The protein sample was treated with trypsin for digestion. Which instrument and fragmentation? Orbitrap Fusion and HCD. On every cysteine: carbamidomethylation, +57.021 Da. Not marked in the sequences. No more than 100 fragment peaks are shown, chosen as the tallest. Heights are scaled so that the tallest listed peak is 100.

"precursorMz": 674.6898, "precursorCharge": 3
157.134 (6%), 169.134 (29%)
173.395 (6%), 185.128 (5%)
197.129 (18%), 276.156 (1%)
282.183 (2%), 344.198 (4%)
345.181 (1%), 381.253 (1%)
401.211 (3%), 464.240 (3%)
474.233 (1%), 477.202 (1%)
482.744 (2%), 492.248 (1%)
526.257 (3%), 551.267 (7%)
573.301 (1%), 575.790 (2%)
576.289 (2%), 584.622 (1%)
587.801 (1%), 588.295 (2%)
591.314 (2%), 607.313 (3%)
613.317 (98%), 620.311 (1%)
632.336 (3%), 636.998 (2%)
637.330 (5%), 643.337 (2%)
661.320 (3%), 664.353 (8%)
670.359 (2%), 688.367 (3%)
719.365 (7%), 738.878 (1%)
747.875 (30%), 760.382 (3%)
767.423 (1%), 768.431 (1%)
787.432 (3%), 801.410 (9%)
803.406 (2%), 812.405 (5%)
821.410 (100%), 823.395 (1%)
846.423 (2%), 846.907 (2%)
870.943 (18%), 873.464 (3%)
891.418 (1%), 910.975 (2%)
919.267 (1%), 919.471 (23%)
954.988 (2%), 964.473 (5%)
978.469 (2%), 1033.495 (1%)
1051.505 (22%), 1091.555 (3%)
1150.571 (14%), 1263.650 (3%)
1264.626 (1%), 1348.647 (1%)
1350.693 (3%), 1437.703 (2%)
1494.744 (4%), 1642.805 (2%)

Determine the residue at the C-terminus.
Residue: lysine (K).

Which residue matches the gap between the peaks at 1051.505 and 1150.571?
The two peaks differ by 99.066; this matches valine (V), residue mass 99.068.

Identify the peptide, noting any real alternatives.
LAPVFGSSLVSYHLSSTEK (secure, 99%)

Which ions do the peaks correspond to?
y2 (276.156) | y4 (464.240) | y5 (551.267) | y6 (664.353) | y7 (801.410) | y7^2 (401.211) | y8 (964.473) | y8^2 (482.744) | y9 (1051.505) | y9^2 (526.257) | y10 (1150.571) | y10^2 (575.790) | y11 (1263.650) | y11^2 (632.336) | y12 (1350.693) | y13^2 (719.365) | y14 (1494.744) | y14^2 (747.875) | y15^2 (821.410) | y16^2 (870.943) | y17^2 (919.471) | y17^3 (613.317) | y18^2 (954.988) | y18^3 (636.998) | b2 (185.128) | b3 (282.183) | b4 (381.253) | y9-H2O (1033.495) | y15-H2O^2 (812.405) | a2 (157.134) | PV-CO internal (169.134) | PV internal (197.129) | PVF internal (344.198) | y10^2 isotope (576.289)